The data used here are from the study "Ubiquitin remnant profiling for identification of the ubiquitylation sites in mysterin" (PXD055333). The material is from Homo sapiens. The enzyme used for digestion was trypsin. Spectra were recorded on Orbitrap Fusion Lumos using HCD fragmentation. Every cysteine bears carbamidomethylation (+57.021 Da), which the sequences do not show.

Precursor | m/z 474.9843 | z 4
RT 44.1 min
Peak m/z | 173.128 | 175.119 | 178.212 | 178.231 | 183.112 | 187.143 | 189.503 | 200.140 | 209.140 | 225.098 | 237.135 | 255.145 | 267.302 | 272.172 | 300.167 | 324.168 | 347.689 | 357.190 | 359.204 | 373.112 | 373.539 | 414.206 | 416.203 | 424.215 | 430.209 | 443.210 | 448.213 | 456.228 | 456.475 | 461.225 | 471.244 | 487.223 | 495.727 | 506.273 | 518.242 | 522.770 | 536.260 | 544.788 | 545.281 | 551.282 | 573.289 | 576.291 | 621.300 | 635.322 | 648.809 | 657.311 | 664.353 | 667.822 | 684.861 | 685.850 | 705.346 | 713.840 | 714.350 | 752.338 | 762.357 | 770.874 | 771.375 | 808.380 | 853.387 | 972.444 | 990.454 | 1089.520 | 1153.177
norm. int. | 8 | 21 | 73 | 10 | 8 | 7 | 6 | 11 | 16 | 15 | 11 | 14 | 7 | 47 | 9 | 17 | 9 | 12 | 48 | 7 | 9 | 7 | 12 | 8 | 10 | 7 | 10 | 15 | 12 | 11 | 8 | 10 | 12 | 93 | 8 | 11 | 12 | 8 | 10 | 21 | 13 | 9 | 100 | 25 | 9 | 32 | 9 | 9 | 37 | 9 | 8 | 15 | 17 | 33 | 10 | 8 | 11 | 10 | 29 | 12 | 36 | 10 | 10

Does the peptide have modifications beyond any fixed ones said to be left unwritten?
Yes, it bears a diglycine remnant of ubiquitin on K2.

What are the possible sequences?
NK(gg)NISHVHTMDFSPR, 0.99

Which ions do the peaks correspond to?
y(1) 175.12, y(2) 272.17, y(3) 359.20, y(4) 506.27, y(5) 621.30, y(6) 752.34, y(7) 853.39, y(8) 990.45, y(8)(2+) 495.73, y(9) 1089.52, y(11)(2+) 657.31, y(12)(2+) 713.84, y(13)(2+) 770.87, b(2) 357.19, b(8)(2+) 522.77, b(9)(2+) 573.29, y(2)-NH3 255.15, y(8)-H2O 972.44, y(9)-H2O(2+) 536.26, y(12)-NH3(2+) 705.35, y(13)-NH3(2+) 762.36, internal-HV-CO 209.14, internal-SH 225.10, internal-HV 237.14, internal-SHV 324.17, internal-SHVH 461.23, y(13)(2+) iso1 771.38

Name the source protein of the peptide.
U3 small nucleolar RNA-associated protein 18 homolog (UTP18, Q9Y5J1), residues 518 to 532.

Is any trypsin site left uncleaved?
Zero.